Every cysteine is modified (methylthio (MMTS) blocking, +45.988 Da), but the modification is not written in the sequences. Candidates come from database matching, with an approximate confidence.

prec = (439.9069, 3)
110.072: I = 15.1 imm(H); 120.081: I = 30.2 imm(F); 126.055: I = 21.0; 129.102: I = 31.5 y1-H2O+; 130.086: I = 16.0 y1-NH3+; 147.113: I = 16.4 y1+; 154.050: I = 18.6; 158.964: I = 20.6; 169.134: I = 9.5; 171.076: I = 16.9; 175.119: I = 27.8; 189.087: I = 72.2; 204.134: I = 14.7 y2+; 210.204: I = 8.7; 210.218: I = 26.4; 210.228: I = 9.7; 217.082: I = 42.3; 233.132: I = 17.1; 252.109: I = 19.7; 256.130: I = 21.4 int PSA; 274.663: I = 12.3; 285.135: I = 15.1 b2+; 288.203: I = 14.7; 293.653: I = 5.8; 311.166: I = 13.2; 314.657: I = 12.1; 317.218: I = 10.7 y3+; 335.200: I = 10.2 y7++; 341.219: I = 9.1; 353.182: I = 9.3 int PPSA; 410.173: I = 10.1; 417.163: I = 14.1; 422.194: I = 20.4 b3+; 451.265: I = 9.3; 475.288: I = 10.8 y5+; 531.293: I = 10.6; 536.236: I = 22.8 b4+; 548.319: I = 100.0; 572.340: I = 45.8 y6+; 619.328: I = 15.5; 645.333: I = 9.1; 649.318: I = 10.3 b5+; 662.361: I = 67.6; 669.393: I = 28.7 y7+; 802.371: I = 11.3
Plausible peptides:
- FHHNIPPSALGK, 99%
Molecular formula: C61H92N18O15; Theoretical neutral mass: 1316.6990 Da; Mass error: -0.1 ppm; Matched intensity: 34%; Bond coverage: 9 of 11; Protein match: Large ribosomal subunit protein eL33 (rpl-35A, P49180); Position in protein: 102-113; Species: Caenorhabditis elegans; Neutral mass: 1316.699 Da

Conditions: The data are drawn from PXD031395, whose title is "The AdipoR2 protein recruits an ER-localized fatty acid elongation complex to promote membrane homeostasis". The study covers Caenorhabditis elegans and Homo sapiens. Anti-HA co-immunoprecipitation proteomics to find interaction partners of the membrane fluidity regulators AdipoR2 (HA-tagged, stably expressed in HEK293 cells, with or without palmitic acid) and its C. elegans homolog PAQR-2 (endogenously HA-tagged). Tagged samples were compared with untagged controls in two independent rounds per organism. Sample details: material: whole worms; genotype: HA::PAQR-2 (endogenous tag); extract: anti-HA immunoprecipitate; method: Q Exactive HF, HCD. Digestion of the proteins employed trypsin. These are HCD spectra.